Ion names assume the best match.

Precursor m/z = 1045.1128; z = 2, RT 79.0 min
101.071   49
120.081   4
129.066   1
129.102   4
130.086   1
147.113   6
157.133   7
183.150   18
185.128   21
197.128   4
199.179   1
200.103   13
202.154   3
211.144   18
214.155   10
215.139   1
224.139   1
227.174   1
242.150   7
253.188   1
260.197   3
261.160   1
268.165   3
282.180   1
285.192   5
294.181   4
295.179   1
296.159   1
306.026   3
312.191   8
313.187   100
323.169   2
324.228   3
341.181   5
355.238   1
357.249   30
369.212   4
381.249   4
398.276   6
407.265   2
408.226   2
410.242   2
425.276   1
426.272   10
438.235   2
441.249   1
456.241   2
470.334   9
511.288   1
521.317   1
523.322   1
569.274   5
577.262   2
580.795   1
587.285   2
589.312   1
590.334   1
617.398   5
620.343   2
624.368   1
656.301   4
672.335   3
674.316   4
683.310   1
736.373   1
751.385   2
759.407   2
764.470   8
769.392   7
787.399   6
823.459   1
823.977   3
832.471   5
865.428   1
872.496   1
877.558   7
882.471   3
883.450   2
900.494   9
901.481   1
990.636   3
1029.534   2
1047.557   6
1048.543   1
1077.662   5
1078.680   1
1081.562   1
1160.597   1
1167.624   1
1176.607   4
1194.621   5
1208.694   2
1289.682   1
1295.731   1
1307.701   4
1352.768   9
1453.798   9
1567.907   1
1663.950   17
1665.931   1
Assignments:
147.113	y_1
260.197	y_2
357.249	y_3
470.334	y_4
617.398	y_5
764.470	y_6
877.558	y_7
990.636	y_8
1077.662	y_9
1208.694	y_10
1295.731	y_11
1352.768	y_12
1453.798	y_13
1663.950	y_15
832.471	y_15++
185.128	b_2
313.187	b_3
426.272	b_4
523.322	b_5
129.102	y_1-H2O
130.086	y_1-NH3
823.459	y_15-H2O++
823.977	y_15-NH3++
295.179	b_3-H2O
296.159	b_3-NH3
1081.562	b_11-H2O
157.133	a_2
285.192	a_3
398.276	a_4
183.150	int LP-CO
197.128	int LT-H2O
199.179	int II-CO
200.103	int AQ
211.144	int LP
214.155	int QL-CO
215.139	int LT
227.174	int II
242.150	int QL
261.160	int IF
294.181	int PLT-H2O
312.191	int PLT
324.228	int LPL
369.212	int PLTG
408.226	int IFF
410.242	int AQLP
425.276	int LPLT
587.285	int PLTGSM
101.071	imm(Q)
120.081	imm(F)
Likeliest peptide: IAQLPLTGSMSIIFFLPLK 99%
Matched intensity: 78%
Bond coverage: 17 of 18
Organism: Homo sapiens

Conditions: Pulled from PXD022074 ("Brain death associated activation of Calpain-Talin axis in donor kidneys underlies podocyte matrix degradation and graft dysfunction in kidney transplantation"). Sample organism: Homo sapiens. The sample: run type: fraction series; material: kidney cortex biopsy, pooled; fraction: gel slice 14. Protein digestion was performed with trypsin. Spectrometer: Q Exactive HF.